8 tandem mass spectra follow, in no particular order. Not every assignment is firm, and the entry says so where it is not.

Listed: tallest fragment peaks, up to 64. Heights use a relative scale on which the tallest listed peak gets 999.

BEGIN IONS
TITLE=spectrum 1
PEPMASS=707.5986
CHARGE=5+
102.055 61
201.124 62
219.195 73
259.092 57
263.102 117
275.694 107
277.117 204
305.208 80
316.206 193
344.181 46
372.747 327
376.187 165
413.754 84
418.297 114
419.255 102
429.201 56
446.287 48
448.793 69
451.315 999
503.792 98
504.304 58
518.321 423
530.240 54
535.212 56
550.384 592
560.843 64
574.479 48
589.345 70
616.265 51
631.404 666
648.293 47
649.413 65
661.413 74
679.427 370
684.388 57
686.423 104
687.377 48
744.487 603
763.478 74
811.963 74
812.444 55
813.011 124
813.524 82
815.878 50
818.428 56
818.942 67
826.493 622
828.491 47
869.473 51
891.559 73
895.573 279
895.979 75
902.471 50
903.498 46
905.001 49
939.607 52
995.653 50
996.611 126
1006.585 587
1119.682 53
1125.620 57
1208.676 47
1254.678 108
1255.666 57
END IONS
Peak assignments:
102.06 imm. E
201.12 internal SL
259.09 internal EE
263.10 internal FD
275.69 y2^2
277.12 internal FE
344.18 internal TIE
376.19 internal IFD
413.75 y4^2
419.26 b1
451.32 y1
518.32 b2
550.38 y2
631.40 b3
661.41 y3-H2O
679.43 y3
684.39 y9^2
744.49 b4
826.49 y4
891.56 b5
996.61 y6
1006.59 b6
1119.68 b7
1254.68 y8
1255.67 y21-H2O^2
Suggested sequence: [+304.2054]-NVLIFDLGGGTFDVSLLTIEEGIFEVK[+304.2054] (99%)
Precursor mass error: +1.0 ppm; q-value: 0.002; Source protein: Protein heat shock protein Hsp70 (HSP70A, B7FQ84); Measured neutral mass: 3532.957 Da

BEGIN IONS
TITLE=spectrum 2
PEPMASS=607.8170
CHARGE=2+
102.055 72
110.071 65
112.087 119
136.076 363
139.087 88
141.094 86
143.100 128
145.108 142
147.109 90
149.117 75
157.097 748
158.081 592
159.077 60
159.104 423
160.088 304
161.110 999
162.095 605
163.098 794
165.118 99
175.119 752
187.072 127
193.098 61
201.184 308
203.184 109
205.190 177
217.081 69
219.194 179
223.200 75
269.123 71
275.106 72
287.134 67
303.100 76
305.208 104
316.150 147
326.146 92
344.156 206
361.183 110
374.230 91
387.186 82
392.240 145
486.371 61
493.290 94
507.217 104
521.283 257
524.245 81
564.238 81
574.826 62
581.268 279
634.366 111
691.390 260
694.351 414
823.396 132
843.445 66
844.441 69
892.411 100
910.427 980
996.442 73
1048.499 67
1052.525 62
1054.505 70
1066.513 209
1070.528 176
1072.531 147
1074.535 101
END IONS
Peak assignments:
102.06 imm. E
112.09 imm. R-NH3
136.08 imm. Y
175.12 y1
287.13 y2-NH3
344.16 y3-NH3
361.18 y3
392.24 b1
493.29 a2
507.22 y4-NH3
521.28 b2
524.25 y4
564.24 y5-NH3
581.27 y5
634.37 b3
691.39 b4
694.35 y6
823.40 y7
Suggested sequence: [+304.2054]-SELGYGER (99%)
Precursor mass error: -4.2 ppm; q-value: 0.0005; Source protein: peptidylprolyl isomerase (PHATRDRAFT_9400, B7FPT3); Measured neutral mass: 1213.619 Da

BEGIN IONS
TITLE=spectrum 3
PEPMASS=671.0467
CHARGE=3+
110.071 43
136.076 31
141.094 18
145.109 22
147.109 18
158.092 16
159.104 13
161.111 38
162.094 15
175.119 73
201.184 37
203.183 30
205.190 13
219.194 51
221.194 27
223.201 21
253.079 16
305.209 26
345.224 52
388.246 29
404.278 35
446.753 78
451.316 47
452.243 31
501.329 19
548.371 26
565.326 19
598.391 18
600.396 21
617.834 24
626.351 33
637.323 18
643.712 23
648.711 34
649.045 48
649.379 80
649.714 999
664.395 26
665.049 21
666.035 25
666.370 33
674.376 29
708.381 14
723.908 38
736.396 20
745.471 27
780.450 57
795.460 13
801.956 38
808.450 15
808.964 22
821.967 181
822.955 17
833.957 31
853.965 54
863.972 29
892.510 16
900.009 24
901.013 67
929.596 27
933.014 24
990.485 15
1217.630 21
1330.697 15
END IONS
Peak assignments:
136.08 imm. Y
158.09 y1-NH3
175.12 y1
345.22 y3
446.75 y7^2
452.24 b1
565.33 b2
617.83 y11^2
637.32 y5
649.71 precursor-CH4SO^3
664.40 b3
665.05 precursor-H2O^3
674.38 y12^2
723.91 y13^2
736.40 y6
780.45 y14^2
833.96 b12^2
892.51 y7
990.49 y8-NH3
1217.63 y11-NH3
1330.70 y12-NH3
Suggested sequence: [+304.2054]-M[+15.9949]LVIGGLDRVYEIGR (98%)
Precursor mass error: -2.8 ppm; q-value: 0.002; Source protein: Lysine--tRNA ligase (PHATRDRAFT_42289, B7GAE4); Measured neutral mass: 2010.118 Da

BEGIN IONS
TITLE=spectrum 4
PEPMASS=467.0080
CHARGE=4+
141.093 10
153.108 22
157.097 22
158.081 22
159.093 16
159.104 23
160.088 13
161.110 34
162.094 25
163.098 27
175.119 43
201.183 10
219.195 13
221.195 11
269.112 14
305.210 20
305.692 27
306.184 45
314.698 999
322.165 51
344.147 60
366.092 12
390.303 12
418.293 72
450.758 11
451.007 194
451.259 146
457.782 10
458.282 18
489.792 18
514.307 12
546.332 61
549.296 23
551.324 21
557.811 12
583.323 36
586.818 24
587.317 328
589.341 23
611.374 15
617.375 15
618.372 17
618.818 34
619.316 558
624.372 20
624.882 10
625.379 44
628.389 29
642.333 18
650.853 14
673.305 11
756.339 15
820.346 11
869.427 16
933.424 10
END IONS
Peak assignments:
159.09 imm. W
175.12 y1
305.21 whole tag
305.69 y5-H2O^2
306.18 y5-NH3^2
314.70 y5^2
390.30 a1
418.29 b1
451.01 precursor-CH4SO^4
451.26 precursor-CH4SO^4+i
514.31 y4-NH3
549.30 y9-NH3^2
557.81 y9^2
611.37 y5-NH3
619.32 b7^2
628.39 y5
642.33 y10-NH3^2
650.85 y10^2
Suggested sequence: [+304.2054]-IM[+15.9949]WSQRDPSLRR (75%)
Measured neutral mass: 1864.003 Da

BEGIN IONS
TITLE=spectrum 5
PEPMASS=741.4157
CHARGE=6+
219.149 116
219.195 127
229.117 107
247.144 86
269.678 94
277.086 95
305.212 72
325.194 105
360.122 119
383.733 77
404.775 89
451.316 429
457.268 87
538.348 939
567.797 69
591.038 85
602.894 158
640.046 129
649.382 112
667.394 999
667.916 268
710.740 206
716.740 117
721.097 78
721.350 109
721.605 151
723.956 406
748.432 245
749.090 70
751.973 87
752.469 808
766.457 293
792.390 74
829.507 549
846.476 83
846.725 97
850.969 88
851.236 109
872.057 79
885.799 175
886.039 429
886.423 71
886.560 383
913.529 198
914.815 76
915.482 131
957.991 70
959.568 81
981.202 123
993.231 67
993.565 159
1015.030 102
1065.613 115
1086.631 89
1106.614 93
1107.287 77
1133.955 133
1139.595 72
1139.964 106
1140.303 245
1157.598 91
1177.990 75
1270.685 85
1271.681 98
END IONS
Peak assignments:
219.15 internal FV-CO
229.12 internal VE
247.14 internal FV
269.68 y2^2
277.09 internal M[+15.9949]E
305.21 whole tag
325.19 y3-H2O^2
383.73 y4^2
404.78 b2^2
451.32 y1
457.27 y5^2
538.35 y2
602.89 b6^2
649.38 y3-H2O
667.39 y3
723.96 b8^2
752.47 b9^2
766.46 y4
829.51 b11^2
886.04 b12^2
913.53 y5
959.57 b13^2
993.23 b22^3
993.57 b22^3+i
1065.61 b15-H2O^2
1139.96 b26^3
1140.30 b26^3+i
Suggested sequence: [+304.2054]-K[+304.2054]APLSVELGPGIM[+15.9949]ETIFDGIQRPLETIFVESK[+304.2054] (90%)
Precursor mass error: -8.9 ppm; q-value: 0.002; Source protein: ATPase F1/V1/A1 complex alpha/beta subunit N-terminal domain-containing protein (PTTT1_LOCUS9687, A0A8J9X437); Measured neutral mass: 4442.451 Da

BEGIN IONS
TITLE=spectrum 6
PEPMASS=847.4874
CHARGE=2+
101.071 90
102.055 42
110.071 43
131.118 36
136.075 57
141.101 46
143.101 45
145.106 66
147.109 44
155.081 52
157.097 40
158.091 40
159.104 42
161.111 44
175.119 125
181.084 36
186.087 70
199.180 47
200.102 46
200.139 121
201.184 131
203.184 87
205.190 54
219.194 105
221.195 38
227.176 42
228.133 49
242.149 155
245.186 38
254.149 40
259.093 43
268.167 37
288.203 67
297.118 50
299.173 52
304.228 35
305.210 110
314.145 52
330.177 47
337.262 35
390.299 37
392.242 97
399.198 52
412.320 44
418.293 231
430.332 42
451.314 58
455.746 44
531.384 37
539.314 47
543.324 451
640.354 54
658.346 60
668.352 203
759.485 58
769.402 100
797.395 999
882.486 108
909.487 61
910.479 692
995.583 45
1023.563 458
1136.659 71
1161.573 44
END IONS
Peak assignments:
101.07 imm. Q
102.06 imm. E
158.09 internal AN-CO
186.09 internal AN
200.10 internal QA
200.14 internal NL-CO
227.18 y2-H2O
228.13 internal NL
242.15 internal LQ
245.19 y2
259.09 internal EE
299.17 internal ANL
305.21 whole tag
314.15 internal QAN
392.24 b1
539.31 b2
640.35 a3
668.35 b3
769.40 a4
797.40 b4
882.49 a5
910.48 b5
1023.56 b6
1136.66 b7
Suggested sequence: [+304.2054]-SFEEILLQANLL (90%)
Precursor mass error: -0.1 ppm; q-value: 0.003; Source protein: GDP-Man:Man(3)GlcNAc(2)-PP-Dol alpha-1,2-mannosyltransferase (PHATR_54621, B5Y3C6); Measured neutral mass: 1692.960 Da

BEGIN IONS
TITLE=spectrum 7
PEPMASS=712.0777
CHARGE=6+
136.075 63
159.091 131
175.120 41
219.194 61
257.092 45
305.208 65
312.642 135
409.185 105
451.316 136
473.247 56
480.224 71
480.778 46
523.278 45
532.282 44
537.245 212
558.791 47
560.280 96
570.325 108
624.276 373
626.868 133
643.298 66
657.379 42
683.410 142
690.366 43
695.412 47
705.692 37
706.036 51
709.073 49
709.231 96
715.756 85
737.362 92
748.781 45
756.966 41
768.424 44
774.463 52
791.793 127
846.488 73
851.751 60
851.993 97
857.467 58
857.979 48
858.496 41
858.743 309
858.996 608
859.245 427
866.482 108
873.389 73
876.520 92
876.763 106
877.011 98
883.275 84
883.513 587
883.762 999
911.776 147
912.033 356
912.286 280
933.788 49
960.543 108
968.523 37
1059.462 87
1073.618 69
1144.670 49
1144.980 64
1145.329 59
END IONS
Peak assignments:
136.08 imm. Y
175.12 y1
312.64 y6^2
409.19 y3
473.25 y5-CH4SO
480.22 y4
537.25 y5
560.28 y6-CH4SO
570.33 b5^2
624.28 y6
626.87 b6^2
683.41 b7^2
709.07 precursor-H2O^6
709.23 precursor-NH3^6
715.76 b11^3
737.36 y7
748.78 b12^3
768.42 y14^2
791.79 b13^3
857.47 y16-H2O^2
857.98 y16-NH3^2
866.48 y16^2
1144.67 b22^3
Suggested sequence: [+304.2054]-SK[+304.2054]DEAILFAEK[+304.2054]VEYPVLVRPSFVLSGASM[+15.9949]R (90%)
Precursor mass error: +8.7 ppm; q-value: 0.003; Source protein: Carbamoyl-phosphate synthase (glutamine-hydrolyzing) (PTTT1_LOCUS19455, A0A8J9TBH4); Measured neutral mass: 4266.423 Da

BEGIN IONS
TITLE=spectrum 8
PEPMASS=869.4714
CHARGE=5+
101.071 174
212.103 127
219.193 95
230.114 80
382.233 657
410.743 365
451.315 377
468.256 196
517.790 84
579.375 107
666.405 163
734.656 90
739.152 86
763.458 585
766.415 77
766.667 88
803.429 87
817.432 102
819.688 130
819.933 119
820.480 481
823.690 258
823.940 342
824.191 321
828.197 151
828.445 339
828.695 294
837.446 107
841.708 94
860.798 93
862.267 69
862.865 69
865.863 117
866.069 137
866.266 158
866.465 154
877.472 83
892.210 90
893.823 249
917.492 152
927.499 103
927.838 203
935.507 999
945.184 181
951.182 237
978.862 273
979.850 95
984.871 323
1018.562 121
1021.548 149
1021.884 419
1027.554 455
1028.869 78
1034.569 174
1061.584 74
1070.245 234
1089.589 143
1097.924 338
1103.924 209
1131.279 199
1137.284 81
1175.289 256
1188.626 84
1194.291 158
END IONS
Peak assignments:
101.07 imm. Q
212.10 internal TQ-H2O
230.11 internal TQ
382.23 y4^2
410.74 y5^2
451.32 y1
468.26 y6^2
517.79 y7^2
579.38 y2
666.41 y3
763.46 y4
820.48 y5
823.94 y13-H2O^2
860.80 b18^3
865.86 precursor-H2O^5
866.07 precursor-NH3^5
866.27 precursor-NH3^5+i
866.47 precursor-NH3^5+2i
893.82 b19^3
917.49 y6-H2O
927.50 b20^3
927.84 b20^3+i
935.51 y6
951.18 b21^3
984.87 b22^3
1027.55 b23^3
1034.57 y7
1070.25 b24^3
1103.92 b25^3
1175.29 b27^3
1194.29 b28^3
Suggested sequence: [+304.2054]-VINDEFGLK[+304.2054]EGLM[+15.9949]TTVHAVTATQQTVDGPSQK[+304.2054] (90%)
Precursor mass error: -0.9 ppm; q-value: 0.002; Source protein: Triosephosphate isomerase/glyceraldehyde-3-phosphate dehydrogenase (TPI-GapC3, Q9LE93); Measured neutral mass: 4342.321 Da

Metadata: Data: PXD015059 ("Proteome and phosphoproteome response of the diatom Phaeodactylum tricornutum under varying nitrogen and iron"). The sample derives from Phaeodactylum tricornutum. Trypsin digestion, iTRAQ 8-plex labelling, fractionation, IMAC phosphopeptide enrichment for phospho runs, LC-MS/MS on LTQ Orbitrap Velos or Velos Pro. Digestion was done with trypsin. MS used: LTQ Orbitrap Velos.